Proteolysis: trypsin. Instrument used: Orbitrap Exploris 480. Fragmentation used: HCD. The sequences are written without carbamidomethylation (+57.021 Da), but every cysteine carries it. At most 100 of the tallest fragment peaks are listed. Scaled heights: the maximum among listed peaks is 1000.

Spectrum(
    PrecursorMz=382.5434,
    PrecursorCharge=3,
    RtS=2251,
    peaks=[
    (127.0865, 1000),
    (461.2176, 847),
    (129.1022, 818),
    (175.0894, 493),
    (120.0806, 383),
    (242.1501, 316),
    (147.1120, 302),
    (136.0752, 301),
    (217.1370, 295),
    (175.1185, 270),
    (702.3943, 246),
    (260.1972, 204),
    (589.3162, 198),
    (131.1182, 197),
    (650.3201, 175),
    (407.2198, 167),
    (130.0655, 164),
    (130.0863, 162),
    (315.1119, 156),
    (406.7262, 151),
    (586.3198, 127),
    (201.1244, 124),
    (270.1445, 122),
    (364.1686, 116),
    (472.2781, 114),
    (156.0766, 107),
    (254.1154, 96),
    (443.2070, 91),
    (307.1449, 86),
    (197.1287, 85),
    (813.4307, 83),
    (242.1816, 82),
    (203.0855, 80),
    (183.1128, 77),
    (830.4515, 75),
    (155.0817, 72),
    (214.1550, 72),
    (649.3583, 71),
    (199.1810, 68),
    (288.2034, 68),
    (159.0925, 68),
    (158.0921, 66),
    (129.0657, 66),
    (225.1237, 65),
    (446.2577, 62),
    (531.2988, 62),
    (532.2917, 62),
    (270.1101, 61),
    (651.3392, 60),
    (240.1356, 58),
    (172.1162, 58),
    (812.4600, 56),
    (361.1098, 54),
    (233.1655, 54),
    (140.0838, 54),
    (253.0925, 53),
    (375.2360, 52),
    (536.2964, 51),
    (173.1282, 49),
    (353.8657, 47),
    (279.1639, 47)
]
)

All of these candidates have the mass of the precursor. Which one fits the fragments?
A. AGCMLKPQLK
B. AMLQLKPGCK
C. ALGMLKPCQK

Option B.

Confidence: firm, 99%
Ion assignments:
129.1022 → y1-H2O
130.0863 → y1-NH3
147.1120 → y1
175.0894 → a2
203.0855 → b2
307.1449 → y2
315.1119 → internal PGC
364.1686 → y3
407.2198 → y7-NH3²⁺
443.2070 → y4-H2O
461.2176 → y4
472.2781 → y8²⁺
589.3162 → y5
702.3943 → y6
813.4307 → y7-NH3
830.4515 → y7